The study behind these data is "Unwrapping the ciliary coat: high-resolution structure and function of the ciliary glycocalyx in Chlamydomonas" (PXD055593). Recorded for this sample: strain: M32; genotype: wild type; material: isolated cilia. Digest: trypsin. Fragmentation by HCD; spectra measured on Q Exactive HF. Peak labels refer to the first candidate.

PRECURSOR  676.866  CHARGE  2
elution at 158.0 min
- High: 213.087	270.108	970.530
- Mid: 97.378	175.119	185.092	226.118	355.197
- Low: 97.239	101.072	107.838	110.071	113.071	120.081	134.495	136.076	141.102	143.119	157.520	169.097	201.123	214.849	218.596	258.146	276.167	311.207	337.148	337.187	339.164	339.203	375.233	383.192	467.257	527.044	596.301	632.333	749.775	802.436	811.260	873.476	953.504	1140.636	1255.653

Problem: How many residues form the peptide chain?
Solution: Its length is 13 residues.

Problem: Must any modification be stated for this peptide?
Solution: Nope.

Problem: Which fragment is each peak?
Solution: 175.119 y_1, 276.167 y_2, 375.233 y_3, 632.333 y_5, 802.436 y_7, 873.476 y_8, 970.530 y_9, 1140.636 y_11, 1255.653 y_12, 213.087 b_2, 270.108 b_3, 383.192 b_4, 953.504 y_9-NH3, 185.092 a_2, 355.197 a_4, 141.102 internal PA-CO, 169.097 internal PA, 201.123 internal VT, 226.118 internal PAG, 339.203 internal GLPA, 467.257 internal PAGLQ, 596.301 internal PAGLQE, 101.072 Q immonium

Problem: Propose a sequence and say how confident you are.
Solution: PDGLPAGLQEVTR
Confidence: high

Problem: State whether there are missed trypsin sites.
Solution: Zero missed sites.

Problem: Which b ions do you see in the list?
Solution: b2, b3 and b4.

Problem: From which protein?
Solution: Cilia- and flagella-associated protein 91 (CFAP91, A8IH47), residues 207 to 219 (shared; other genes: 1).

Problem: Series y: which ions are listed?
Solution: y1, y2, y3, y5, y7, y8, y9, y11 and y12.